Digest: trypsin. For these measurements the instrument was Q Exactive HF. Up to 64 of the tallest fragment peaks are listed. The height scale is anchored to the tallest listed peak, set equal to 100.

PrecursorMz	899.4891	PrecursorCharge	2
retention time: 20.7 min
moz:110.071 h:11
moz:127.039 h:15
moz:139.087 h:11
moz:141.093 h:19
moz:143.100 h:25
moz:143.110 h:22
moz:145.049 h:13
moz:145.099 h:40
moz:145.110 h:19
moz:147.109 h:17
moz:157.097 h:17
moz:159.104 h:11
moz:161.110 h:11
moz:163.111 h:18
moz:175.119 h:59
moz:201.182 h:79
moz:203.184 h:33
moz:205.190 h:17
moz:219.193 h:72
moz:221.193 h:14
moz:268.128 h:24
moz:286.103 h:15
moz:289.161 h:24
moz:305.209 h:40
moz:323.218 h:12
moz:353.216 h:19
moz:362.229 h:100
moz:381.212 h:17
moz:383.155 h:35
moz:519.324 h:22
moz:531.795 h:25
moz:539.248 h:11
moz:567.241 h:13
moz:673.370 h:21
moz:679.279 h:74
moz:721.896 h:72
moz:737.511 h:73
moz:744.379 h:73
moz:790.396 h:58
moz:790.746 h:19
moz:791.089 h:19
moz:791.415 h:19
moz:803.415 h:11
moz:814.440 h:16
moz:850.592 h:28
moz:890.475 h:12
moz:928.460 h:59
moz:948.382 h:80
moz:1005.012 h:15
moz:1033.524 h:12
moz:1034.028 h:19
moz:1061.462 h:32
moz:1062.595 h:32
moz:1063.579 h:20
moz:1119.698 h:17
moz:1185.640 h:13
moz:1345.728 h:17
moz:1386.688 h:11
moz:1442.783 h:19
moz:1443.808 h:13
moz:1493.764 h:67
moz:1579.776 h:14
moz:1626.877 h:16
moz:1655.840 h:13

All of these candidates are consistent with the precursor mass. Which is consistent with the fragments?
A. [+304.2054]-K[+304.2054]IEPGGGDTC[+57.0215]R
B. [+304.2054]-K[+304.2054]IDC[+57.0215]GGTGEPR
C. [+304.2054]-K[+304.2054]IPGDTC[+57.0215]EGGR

C, sequence [+304.2054]-K[+304.2054]IPGDTC[+57.0215]EGGR.

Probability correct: 0.98
Explained peaks: 175.12 is y(1), 289.16 is y(3), 679.28 is y(6), 948.38 is y(9), 1061.46 is y(10), 737.51 is b(1), 850.59 is b(2), 1119.70 is b(5), 890.48 is parent-H2O++